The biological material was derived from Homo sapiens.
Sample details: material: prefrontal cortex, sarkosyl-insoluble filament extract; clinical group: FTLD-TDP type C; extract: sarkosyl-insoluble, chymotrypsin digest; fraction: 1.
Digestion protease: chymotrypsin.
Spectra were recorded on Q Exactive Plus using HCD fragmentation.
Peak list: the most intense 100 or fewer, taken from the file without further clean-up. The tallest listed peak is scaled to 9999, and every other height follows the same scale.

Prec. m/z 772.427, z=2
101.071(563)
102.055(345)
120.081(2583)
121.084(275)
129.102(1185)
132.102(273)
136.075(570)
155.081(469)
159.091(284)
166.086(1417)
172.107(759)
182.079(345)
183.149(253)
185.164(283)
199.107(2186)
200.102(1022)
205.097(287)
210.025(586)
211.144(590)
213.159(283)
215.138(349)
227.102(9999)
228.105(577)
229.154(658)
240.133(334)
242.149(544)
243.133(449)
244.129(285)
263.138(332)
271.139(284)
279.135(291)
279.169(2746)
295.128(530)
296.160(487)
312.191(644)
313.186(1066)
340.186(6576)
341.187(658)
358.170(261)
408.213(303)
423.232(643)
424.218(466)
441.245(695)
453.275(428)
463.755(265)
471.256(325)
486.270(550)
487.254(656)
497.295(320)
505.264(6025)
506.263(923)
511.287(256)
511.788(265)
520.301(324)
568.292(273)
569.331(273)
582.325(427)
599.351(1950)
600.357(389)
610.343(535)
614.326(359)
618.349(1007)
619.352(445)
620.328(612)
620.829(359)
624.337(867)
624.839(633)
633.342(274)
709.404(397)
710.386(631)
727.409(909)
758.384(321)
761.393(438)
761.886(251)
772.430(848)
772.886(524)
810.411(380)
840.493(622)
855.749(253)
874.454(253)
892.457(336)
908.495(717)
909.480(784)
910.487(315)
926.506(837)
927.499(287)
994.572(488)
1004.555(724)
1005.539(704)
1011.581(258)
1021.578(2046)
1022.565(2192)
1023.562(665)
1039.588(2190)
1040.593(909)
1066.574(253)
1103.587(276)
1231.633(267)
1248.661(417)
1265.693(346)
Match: QALQKSNGVLPELF
How sure: 0.99
Backbone bonds with an ion: 8 of 13
Measured neutral mass: 1542.839 Da
Stretches of unproven order: Q1-A2, K5-V9
Interpreted peaks: 227.10 is int PE | 340.19 is int LPE | 505.26 is y4 | 279.17 is y2 | 120.08 is immonium F | 1022.57 is b10-NH3 | 1039.59 is b10 | 199.11 is int PE-CO | 1021.58 is b10-H2O | 166.09 is y1 | 313.19 is b3 | 200.10 is b2 | 618.35 is y5 | 506.26 is y4 M+1 | 1040.59 is b10 M+1 | 624.34 is b12-H2O^2+ | 772.43 is precursor^2+ | 926.51 is b9 | 909.48 is b9-NH3 | 172.11 is a2 | 908.50 is b9-H2O | 441.25 is b4 | 1023.56 is b10-NH3 M+1 | 341.19 is int LPE M+1 | 487.25 is y4-H2O | 423.23 is b4-H2O | 624.84 is b12-H2O^2+ M+1 | 211.14 is int LP | 228.11 is int PE M+1 | 101.07 is a1 | 242.15 is int LQ | 296.16 is b3-NH3 | 424.22 is b4-NH3 | 243.13 is int EL | 619.35 is y5 M+1 | 1248.66 is b12-NH3 | 810.41 is b8-NH3 | 215.14 is int EL-CO | 1265.69 is b12 | 102.06 is immonium E | 520.30 is b10^2+ | 910.49 is b9-NH3 M+1 | 408.21 is y3 | 271.14 is int NGV | 213.16 is int VL | 185.16 is int VL-CO | 121.08 is immonium F M+1 | 633.34 is b12^2+ | 463.76 is b9^2+ | 511.79 is b10-NH3^2+ | 358.17 is int SNGV | 511.29 is b10-H2O^2+ | 183.15 is int LP-CO